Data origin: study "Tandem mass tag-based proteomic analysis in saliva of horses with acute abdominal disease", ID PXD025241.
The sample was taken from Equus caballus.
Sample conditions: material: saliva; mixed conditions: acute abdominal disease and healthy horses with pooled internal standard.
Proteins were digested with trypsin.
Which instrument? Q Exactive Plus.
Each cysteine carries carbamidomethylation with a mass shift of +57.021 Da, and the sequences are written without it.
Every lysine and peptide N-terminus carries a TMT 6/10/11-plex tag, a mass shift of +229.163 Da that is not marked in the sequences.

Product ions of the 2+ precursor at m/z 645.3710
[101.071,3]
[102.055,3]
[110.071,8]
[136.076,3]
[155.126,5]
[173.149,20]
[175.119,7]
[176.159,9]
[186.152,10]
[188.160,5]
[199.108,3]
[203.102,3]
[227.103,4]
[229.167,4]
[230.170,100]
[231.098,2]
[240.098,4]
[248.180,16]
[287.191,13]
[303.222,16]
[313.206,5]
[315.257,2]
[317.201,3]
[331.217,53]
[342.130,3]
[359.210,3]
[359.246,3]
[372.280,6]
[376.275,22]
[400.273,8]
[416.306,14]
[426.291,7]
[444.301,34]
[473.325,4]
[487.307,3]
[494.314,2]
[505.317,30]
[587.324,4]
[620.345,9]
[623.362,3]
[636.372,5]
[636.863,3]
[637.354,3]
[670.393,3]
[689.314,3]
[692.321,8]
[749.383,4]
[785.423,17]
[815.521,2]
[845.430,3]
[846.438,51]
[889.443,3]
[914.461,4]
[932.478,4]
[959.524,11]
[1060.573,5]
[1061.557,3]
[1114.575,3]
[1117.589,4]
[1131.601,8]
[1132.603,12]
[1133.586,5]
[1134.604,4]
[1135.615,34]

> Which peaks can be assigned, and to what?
{"immonium E": 102.06, "internal PE-CO": 199.11, "internal PE": 227.10, "cleaved tag": 230.17, "a1": 303.22, "b1": 331.22, "internal PED": 342.13, "y1-NH3": 359.25, "y1": 376.28, "a2": 416.31, "b2-H2O": 426.29, "b2": 444.30, "y2-H2O": 487.31, "y2": 505.32, "y3": 620.35, "b4": 670.39, "y4": 749.38, "b5": 785.42, "y5": 846.44, "b6": 914.46, "y6": 959.52}

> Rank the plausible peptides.
TLPEDEK (confidence 0.99)

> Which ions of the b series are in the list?
b1, b2, b4, b5 and b6.

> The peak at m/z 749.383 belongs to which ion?
The ion observed at m/z 749.383 is y4. It represents the last 4 residues (EDEK), charge 1+.

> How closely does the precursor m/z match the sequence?
Calculated m/z: 645.3713; error: -0.4 ppm.

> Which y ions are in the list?
y1, y2, y3, y4, y5 and y6.